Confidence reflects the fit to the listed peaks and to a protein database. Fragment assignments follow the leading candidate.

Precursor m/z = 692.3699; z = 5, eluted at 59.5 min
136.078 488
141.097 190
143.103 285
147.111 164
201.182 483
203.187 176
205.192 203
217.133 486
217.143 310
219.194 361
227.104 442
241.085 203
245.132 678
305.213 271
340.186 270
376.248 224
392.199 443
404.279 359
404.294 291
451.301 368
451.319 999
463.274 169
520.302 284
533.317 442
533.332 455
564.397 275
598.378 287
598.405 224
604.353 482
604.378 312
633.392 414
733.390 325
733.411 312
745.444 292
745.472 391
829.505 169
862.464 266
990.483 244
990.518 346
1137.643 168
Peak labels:
451.319	y1
136.078	immonium Y
604.353	b3
533.317	b2
404.279	b1
990.518	b6
733.411	b4
745.444	y3
598.378	y2
305.213	tag ion
340.186	internal PEI
Suggested sequence: (itraq8)-VEAEEQPEISEAYSVSAVPFFVFFK(itraq8), 0.90
Modified residues: an iTRAQ 8-plex tag on the N-terminus and an iTRAQ 8-plex tag on K25; Molecular formula: C149[13C]14H241N33[15N]2O47; Cleavages seen: 8 of 24; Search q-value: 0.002; Measured neutral mass: 3456.813 Da

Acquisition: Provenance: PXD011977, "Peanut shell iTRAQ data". Sample from Arachis hypogaea. Sample details: run type: fraction series; material: shell; extract: high-pH reversed-phase peptide fraction; itraq channels: mixed treatment conditions. Cleaved with trypsin. Tandem mass spectra were obtained on TripleTOF 5600.